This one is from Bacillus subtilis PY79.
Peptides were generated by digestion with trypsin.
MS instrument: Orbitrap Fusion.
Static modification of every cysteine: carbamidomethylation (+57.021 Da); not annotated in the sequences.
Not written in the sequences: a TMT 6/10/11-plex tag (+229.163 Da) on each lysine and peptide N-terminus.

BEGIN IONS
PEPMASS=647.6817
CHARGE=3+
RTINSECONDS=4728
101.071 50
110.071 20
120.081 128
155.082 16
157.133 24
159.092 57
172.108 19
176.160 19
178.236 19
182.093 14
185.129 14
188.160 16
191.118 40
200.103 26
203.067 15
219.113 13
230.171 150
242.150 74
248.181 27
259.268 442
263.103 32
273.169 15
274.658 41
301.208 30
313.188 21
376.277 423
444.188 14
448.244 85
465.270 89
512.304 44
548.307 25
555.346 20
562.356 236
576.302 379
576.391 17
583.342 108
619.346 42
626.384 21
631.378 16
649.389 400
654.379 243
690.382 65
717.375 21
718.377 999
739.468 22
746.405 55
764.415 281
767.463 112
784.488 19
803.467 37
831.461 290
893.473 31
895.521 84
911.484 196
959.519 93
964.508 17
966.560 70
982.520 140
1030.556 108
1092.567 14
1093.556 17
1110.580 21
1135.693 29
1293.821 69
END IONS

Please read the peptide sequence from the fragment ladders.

The precursor ion at m/z 647.6817 carries charge 3+, so its neutral mass is 1940.023 Da.

y series (read from the C-terminus; start 19.018, water plus a proton):
y1 376.277: +357.259 = K(+229.16)
y2 562.356: +186.079 = W
y3 649.389: +87.033 = S
y4 764.415: +115.026 = D
y5 911.484: +147.069 = F
y6 982.520: +71.036 = A
y7 1110.580: +128.060 = Q
From: last y ion; to: whole peptide (MH+); difference: 830.45 = an unread stretch

Take a proton (1.007) as the start and read the b series from the N-terminus:
b1 301.208: +300.201 = A with the terminal +229.16
b2 448.244: +147.036 = M(+15.99)
b3 576.302: +128.058 = Q
b5 718.377: +142.075 = tentatively A + A
b6 831.461: +113.084 = L/I
b7 959.519: +128.058 = Q
b8 1030.556: +71.037 = A

Result: AM[+15.9949]Q[142.075]LQAFDSWK, incomplete where a mass is shown. Mass does not tell L from I, so L stands for either.

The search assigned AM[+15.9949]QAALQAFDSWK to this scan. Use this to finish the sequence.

142.075 Da is AA, whose residues add up to 142.074.
Calculated mass 1940.023 Da; observed 1940.023 Da.

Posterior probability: 99%
Labelled peaks:
  101.071 imm(Q)
  120.081 imm(F)
  157.133 AL-CO internal
  159.092 imm(W)
  172.108 QA-CO internal
  185.129 AL internal
  191.118 AF-CO internal
  200.103 QA internal
  203.067 DS internal
  219.113 AF internal
  230.171 intact tag
  242.150 LQ internal
  263.103 FD internal
  273.169 y2-NH3 2+
  301.208 b1
  313.188 ALQ internal
  376.277 y1
  448.244 b2
  512.304 b3-CH4SO
  548.307 a3
  562.356 y2
  576.302 b3
  583.342 b4-CH4SO
  631.378 y3-H2O
  649.389 y3
  654.379 b5-CH4SO
  690.382 a5
  718.377 b5
  746.405 y4-H2O
  764.415 y4
  767.463 b6-CH4SO
  803.467 a6
  831.461 b6
  893.473 y5-H2O
  895.521 b7-CH4SO
  911.484 y5
  959.519 b7
  964.508 y6-H2O
  966.560 b8-CH4SO
  982.520 y6
  1030.556 b8
  1092.567 y7-H2O
  1093.556 y7-NH3
  1110.580 y7